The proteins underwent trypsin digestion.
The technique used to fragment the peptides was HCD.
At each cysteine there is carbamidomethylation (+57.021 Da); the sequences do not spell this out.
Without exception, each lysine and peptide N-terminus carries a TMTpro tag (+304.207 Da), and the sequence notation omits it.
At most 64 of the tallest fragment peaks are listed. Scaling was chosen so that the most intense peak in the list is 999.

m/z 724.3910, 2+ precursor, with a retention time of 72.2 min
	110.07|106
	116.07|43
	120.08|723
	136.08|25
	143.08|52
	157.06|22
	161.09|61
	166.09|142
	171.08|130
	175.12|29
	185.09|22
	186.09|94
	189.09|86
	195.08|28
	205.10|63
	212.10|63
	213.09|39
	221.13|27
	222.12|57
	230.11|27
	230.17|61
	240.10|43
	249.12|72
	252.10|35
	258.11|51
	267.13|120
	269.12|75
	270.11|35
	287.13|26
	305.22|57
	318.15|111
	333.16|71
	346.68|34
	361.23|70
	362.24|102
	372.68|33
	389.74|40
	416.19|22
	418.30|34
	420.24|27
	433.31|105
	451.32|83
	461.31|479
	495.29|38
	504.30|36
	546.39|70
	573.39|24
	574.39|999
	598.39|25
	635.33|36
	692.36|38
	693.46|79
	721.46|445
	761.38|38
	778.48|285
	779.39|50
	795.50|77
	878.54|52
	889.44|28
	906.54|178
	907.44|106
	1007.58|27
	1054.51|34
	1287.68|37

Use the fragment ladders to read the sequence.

The precursor's neutral mass is 1446.767 Da, given m/z 724.3910 and charge 2+.

The b series goes from the N-terminus, and its starting value is a proton (1.007):
b1 362.24: +361.23 = G with the terminal +304.21
b2 461.31: +99.07 = V
b3 574.39: +113.08 = L/I
b4 721.46: +147.07 = F
b5 778.48: +57.02 = G
b6 906.54: +128.06 = Q
b7 1007.58: +101.04 = T
Last b -> MH+ - H2O (whole peptide): 422.18 = unidentified residues

Partial sequence: GVLFGQT<gap 422.18>. Read L as L or I.

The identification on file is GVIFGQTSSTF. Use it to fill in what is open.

Gap 422.18 -> SSTF (422.180)
Whole peptide: calculated 1446.768 Da, measured 1446.767.

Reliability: very high
Peak assignments: 574.39: b3 | 120.08: imm F | 461.31: b2 | 721.46: b4 | 778.48: b5 | 906.54: b6 | 166.09: y1 | 171.08: int TS-H2O | 267.13: y2 | 433.31: a2 | 362.24: b1 | 186.09: int GQ | 189.09: int TS | 693.46: a4 | 269.12: int GQT-H2O | 249.12: y2-H2O | 333.16: int FGQ | 546.39: a3 | 205.10: int FG | 212.10: int QT-H2O | 161.09: int TS-CO | 305.22: cleaved tag | 878.54: a6 | 1007.58: b7 | 230.11: int QT | 287.13: int GQT